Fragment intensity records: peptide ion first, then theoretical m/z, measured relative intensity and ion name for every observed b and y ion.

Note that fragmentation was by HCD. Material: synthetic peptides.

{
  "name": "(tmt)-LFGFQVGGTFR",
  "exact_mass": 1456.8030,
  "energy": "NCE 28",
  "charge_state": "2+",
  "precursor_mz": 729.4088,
  "ms2": {"175.119": [31.0, "y1"],"322.187": [6.0, "y2"],"343.254": [100.0, "b1"],"480.257": [6.0, "y4"],"490.323": [35.0, "b2"],"537.278": [18.0, "y5"],"547.344": [13.0, "b3"],"636.346": [9.0, "y6"],"694.413": [18.0, "b4"],"764.405": [14.0, "y7"],"822.471": [31.0, "b5"],"911.473": [8.0, "y8"],"921.540": [25.0, "b6"],"968.495": [34.0, "y9"],"978.561": [9.0, "b7"],"1035.583": [10.0, "b8"],"1115.563": [67.0, "y10"],"1136.630": [13.0, "b9"],"1283.699": [11.0, "b10"]}
}

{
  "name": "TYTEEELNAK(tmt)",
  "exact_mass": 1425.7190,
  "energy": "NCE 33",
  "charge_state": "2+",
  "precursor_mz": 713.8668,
  "ms2": {"265.118": [37.9, "b2"],"366.166": [10.3, "b3"],"376.276": [65.5, "y1"],"447.313": [58.6, "y2"],"495.209": [3.4, "b4"],"561.356": [100.0, "y3"],"624.251": [3.4, "b5"],"674.440": [58.6, "y4"],"753.294": [3.4, "b6"],"803.482": [44.8, "y5"],"932.525": [31.0, "y6"],"1061.568": [13.8, "y7"],"1162.615": [17.2, "y8"]}
}

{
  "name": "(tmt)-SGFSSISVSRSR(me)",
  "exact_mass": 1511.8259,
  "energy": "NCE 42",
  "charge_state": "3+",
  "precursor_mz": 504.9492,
  "ms2": {"189.135": [88.0, "y1"],"260.154": [9.0, "y4++"],"276.167": [19.0, "y2"],"309.688": [12.0, "y5++"],"317.202": [11.0, "b1"],"353.204": [12.0, "y6++"],"374.224": [48.0, "b2"],"409.746": [11.0, "y7++"],"453.262": [11.0, "y8++"],"496.778": [14.0, "y9++"],"519.300": [12.0, "y4"],"521.292": [72.0, "b3"],"570.312": [9.0, "y10++"],"598.823": [22.0, "y11++"],"608.324": [72.0, "b4"],"618.368": [8.0, "y5"],"619.341": [11.0, "b10++"],"695.356": [100.0, "b5"],"705.400": [26.0, "y6"],"808.440": [12.0, "b6"],"895.472": [9.0, "b7"]}
}

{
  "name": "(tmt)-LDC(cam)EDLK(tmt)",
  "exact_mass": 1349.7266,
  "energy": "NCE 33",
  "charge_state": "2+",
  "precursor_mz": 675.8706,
  "ms2": {"343.254": [38.0, "b1"],"376.276": [40.0, "y1"],"458.281": [70.0, "b2"],"489.360": [100.0, "y2"],"604.387": [15.0, "y3"],"618.312": [7.0, "b3"],"733.429": [5.0, "y4"],"747.354": [8.0, "b4"],"862.381": [50.0, "b5"],"893.460": [22.0, "y5"],"975.465": [6.0, "b6"],"1008.487": [14.0, "y6"]}
}

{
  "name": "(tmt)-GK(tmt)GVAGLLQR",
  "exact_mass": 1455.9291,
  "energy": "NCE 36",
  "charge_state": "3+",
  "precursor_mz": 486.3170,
  "ms2": {"175.119": [55.0, "y1"],"287.192": [3.0, "b1"],"303.178": [3.0, "y2"],"322.728": [4.0, "b2++"],"351.239": [6.0, "b3++"],"400.773": [15.0, "b4++"],"416.262": [4.0, "y3"],"436.292": [11.0, "b5++"],"464.803": [72.0, "b6++"],"521.345": [100.0, "b7++"],"529.346": [2.0, "y4"],"577.887": [43.0, "b8++"],"585.880": [4.0, "y9++"],"641.916": [25.0, "b9++"],"657.404": [17.0, "y6"],"756.473": [3.0, "y7"],"813.494": [9.0, "y8"],"928.598": [4.0, "b6"],"1041.682": [5.0, "b7"],"1154.766": [3.0, "b8"]}
}

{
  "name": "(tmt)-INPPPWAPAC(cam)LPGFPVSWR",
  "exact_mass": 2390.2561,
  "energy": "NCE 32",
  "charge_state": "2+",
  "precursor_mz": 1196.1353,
  "ms2": {"175.119": [6.0, "y1"],"343.254": [31.0, "b1"],"361.198": [1.0, "y2"],"448.230": [3.0, "y3"],"457.297": [100.0, "b2"],"554.350": [27.0, "b3"],"644.352": [10.0, "y5"],"651.403": [3.0, "b4"],"693.853": [2.0, "y12++"],"729.372": [1.0, "y13++"],"848.441": [2.0, "y7"],"870.938": [6.0, "y15++"],"919.464": [40.0, "y16++"],"934.535": [7.0, "b6"],"945.494": [16.0, "y8"],"967.990": [55.0, "y17++"],"1005.572": [17.0, "b7"],"1025.012": [3.0, "y18++"],"1058.578": [3.0, "y9"],"1173.662": [2.0, "b9"],"1218.609": [2.0, "y10"],"1333.693": [2.0, "b10"],"1386.699": [22.0, "y12"],"1446.776": [3.0, "b11"],"1457.736": [5.0, "y13"],"1740.868": [2.0, "y15"],"1837.921": [4.0, "y16"],"1934.973": [4.0, "y17"]}
}

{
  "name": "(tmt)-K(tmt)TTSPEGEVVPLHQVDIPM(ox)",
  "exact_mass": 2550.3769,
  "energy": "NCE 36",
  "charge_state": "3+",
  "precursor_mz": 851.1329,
  "ms2": {"166.053": [13.0, "y1"],"263.106": [79.0, "y2"],"344.742": [1.0, "b2++"],"376.190": [3.0, "y3"],"395.265": [4.0, "b3++"],"438.781": [8.0, "b4++"],"551.829": [8.0, "b6++"],"580.340": [6.0, "b7++"],"587.428": [4.0, "b1"],"644.861": [57.0, "b8++"],"694.395": [73.0, "b9++"],"743.930": [100.0, "b10++"],"792.456": [8.0, "b11++"],"848.998": [27.0, "b12++"],"876.555": [6.0, "b4"],"917.527": [7.0, "b13++"],"981.557": [5.0, "b14++"],"1031.091": [2.0, "b15++"],"1088.604": [20.0, "b16++"],"1102.651": [3.0, "b6"],"1145.146": [2.0, "b17++"],"1159.672": [1.0, "b7"],"1288.715": [7.0, "b8"],"1387.783": [9.0, "b9"],"1486.852": [16.0, "b10"],"1696.989": [3.0, "b12"]}
}